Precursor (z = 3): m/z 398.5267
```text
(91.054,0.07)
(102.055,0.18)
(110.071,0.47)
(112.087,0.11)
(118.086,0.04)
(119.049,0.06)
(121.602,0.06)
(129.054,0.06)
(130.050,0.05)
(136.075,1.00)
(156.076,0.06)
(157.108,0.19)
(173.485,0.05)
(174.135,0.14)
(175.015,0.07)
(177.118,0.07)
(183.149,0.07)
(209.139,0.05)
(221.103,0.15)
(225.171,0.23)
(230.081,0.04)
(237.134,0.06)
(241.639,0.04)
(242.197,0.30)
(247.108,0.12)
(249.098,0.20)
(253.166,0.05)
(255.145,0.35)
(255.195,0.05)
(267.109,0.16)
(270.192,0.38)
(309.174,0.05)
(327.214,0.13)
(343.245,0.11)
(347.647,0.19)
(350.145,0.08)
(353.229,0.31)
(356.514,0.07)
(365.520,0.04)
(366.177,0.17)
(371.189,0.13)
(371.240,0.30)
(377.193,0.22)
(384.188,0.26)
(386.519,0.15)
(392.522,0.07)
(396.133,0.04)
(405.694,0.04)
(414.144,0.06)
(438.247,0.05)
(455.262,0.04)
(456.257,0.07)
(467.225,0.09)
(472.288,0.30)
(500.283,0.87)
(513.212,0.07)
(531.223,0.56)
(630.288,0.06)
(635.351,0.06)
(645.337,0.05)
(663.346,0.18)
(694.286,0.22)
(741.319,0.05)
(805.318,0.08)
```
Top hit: RITEYM[+15.9949]EHV
Confidence: very strong
Elemental formula: C51H80N14O17S; Calculated monoisotopic mass: 1192.5547 Da; Precursor error: +3.0 ppm; Matched intensity: 76%; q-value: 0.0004; Protein's organism: Homo sapiens; Measured neutral mass: 1192.558 Da; Order not shown by the fragments: R1-I2
Fragment ions:
```text
(91.054,0.07) ?
(102.055,0.18) imm. E
(110.071,0.47) imm. H
(112.087,0.11) imm. R-NH3
(118.086,0.04) y1
(119.049,0.06) ?
(121.602,0.06) ?
(129.054,0.06) ?
(130.050,0.05) ?
(136.075,1.00) imm. Y
(156.076,0.06) ?
(157.108,0.19) ?
(173.485,0.05) ?
(174.135,0.14) ?
(175.015,0.07) ?
(177.118,0.07) b3-H2O++
(183.149,0.07) ?
(209.139,0.05) ?
(221.103,0.15) ?
(225.171,0.23) ?
(230.081,0.04) ?
(237.134,0.06) y2-H2O
(241.639,0.04) b4-H2O++
(242.197,0.30) a2
(247.108,0.12) ?
(249.098,0.20) internal EH-H2O
(253.166,0.05) b2-NH3
(255.145,0.35) y2
(255.195,0.05) ?
(267.109,0.16) internal EH
(270.192,0.38) b2
(309.174,0.05) ?
(327.214,0.13) ?
(343.245,0.11) a3
(347.647,0.19) y5++
(350.145,0.08) ?
(353.229,0.31) b3-H2O
(356.514,0.07) ?
(365.520,0.04) ?
(366.177,0.17) y3-H2O
(371.189,0.13) ?
(371.240,0.30) b3
(377.193,0.22) parent-CH4SO+++
(384.188,0.26) y3
(386.519,0.15) ?
(392.522,0.07) parent-H2O+++
(396.133,0.04) internal M[+15.9949]EH-H2O
(405.694,0.04) b6++
(414.144,0.06) internal M[+15.9949]EH
(438.247,0.05) ?
(455.262,0.04) ?
(456.257,0.07) ?
(467.225,0.09) y4-CH4SO
(472.288,0.30) a4
(500.283,0.87) b4
(513.212,0.07) y4-H2O
(531.223,0.56) y4
(630.288,0.06) y5-CH4SO
(635.351,0.06) a5
(645.337,0.05) b5-H2O
(663.346,0.18) b5
(694.286,0.22) y5
(741.319,0.05) ?
(805.318,0.08) y6-H2O
```

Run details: The biological source of the sample is Homo sapiens. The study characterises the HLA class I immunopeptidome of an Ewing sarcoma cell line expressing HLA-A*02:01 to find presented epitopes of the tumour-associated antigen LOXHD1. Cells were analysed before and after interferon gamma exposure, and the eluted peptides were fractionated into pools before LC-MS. No enzymatic digestion preceded the measurement of these peptides. Setup: Orbitrap Fusion, HCD.